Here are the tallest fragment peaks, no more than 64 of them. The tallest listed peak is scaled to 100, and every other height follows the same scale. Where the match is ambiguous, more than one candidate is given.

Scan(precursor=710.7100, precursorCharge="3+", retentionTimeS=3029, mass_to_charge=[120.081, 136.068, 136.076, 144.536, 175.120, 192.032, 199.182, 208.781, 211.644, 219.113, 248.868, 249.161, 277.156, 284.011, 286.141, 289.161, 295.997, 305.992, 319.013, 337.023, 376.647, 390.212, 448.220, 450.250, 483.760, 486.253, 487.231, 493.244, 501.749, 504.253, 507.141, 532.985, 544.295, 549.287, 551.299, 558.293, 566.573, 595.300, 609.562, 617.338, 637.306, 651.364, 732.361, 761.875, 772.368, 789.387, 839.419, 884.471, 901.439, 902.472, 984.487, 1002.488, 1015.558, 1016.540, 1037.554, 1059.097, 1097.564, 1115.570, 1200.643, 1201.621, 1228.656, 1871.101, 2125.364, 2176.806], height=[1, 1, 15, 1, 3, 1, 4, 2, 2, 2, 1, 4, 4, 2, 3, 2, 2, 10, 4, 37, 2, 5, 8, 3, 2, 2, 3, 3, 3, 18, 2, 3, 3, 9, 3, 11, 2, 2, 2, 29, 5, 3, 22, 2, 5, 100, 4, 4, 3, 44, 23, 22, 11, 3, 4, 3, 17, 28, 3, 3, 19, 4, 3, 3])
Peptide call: YLVAHTSETLLLGDLNTNR
Match probability: 90%
PTMs: none | Bonds covered: 12 of 18 | Protein: Intraflagellar transport protein 172 homolog (IFT172, Q9UG01) | Residues: 368-386 | Observed mass: 2129.108 Da
Peak assignments: 136.08 -> imm(Y), 175.12 -> y(1), 249.16 -> a(2), 277.16 -> b(2), 286.14 -> int. LGD, 289.16 -> y(2), 390.21 -> y(3), 487.23 -> y(4)-NH3, 501.75 -> b(9)(2+), 504.25 -> y(4), 549.29 -> b(10)-H2O(2+), 558.29 -> b(10)(2+), 617.34 -> y(5), 732.36 -> y(6), 772.37 -> y(7)-NH3, 789.39 -> y(7), 884.47 -> y(8)-H2O, 901.44 -> b(8), 902.47 -> y(8), 984.49 -> b(9)-H2O, 1002.49 -> b(9), 1015.56 -> y(9), 1097.56 -> b(10)-H2O, 1115.57 -> b(10), 1228.66 -> b(11)

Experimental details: Sample from Homo sapiens. Proteins were digested with trypsin. The fragments were produced by HCD.